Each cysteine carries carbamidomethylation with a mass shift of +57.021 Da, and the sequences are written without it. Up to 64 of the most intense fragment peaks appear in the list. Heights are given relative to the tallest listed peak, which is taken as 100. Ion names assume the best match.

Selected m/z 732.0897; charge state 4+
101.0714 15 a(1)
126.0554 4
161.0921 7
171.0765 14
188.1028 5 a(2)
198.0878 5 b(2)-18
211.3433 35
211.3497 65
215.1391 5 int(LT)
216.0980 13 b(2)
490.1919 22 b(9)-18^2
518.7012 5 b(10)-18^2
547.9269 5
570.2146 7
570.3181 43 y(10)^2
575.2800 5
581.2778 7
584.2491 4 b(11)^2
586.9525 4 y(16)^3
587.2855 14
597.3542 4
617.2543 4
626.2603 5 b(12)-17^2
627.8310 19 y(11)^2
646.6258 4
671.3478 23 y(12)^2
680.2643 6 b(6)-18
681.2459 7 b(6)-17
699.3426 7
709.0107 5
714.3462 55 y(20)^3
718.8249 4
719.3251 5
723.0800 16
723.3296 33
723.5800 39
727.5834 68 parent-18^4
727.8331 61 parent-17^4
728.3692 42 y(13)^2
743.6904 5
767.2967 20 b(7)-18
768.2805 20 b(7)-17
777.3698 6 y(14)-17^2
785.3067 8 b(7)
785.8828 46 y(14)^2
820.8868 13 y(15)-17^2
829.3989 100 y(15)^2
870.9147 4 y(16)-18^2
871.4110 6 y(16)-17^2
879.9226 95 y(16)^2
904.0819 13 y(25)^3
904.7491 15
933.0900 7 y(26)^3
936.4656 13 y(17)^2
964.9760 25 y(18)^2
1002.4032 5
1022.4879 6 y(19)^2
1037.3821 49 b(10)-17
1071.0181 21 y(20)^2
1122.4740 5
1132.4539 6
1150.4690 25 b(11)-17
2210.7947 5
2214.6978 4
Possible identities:
1. QSSEEHSPN(deam)GLTSDNSDGQGERPLNLR [99%]
PTMs: deamidation on N9
Precursor mass error: +5.6 ppm
Protein: NGFI-A-binding protein 1 (NAB1, Q13506)
Protein positions: 401-427
Protein's organism: Homo sapiens

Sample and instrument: Derived from Homo sapiens. Sample details: strain: U2OS; material: cells; extract: SUMO-modified peptides enriched; method: Q Exactive HF, fractionated; fraction: fraction 1. Proteolysis was carried out with trypsin. Fragmentation used: HCD.